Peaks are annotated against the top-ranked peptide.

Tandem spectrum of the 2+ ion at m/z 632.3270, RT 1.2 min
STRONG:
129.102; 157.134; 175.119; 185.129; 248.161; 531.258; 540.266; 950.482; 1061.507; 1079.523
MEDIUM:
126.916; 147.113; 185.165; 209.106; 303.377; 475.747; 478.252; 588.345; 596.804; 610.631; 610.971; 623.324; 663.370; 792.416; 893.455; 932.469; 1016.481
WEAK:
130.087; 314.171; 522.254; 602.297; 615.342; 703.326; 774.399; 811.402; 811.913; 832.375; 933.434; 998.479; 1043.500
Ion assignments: 147.11: y1 +K; 248.16: y2 +T; 478.25: y4 +TE; 663.37: y6 +GK; 792.42: y7 +E; 893.46: y8 +T; 950.48: y9 +G; 475.75: y9^2; 1079.52: y10 +E; 540.27: y10^2; 596.80: y11^2 +I; 185.13: b2 +AI; 314.17: b3 +E; 1016.48: b10; 129.10: y1-H2O; 130.09: y1-NH3; 774.40: y7-H2O; 932.47: y9-H2O; 1061.51: y10-H2O; 531.26: y10-H2O^2; 998.48: b10-H2O; 157.13: a2; 623.32: prec-H2O^2
Call: AIEGTEGKTETK
Probability: 0.99
PTMs: none
Formula: C52H90N14O22
Calculated mass: 1262.6354 Da
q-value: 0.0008
Neutral mass: 1262.639 Da

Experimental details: Protease for the digest: trypsin. How were the ions fragmented? By HCD.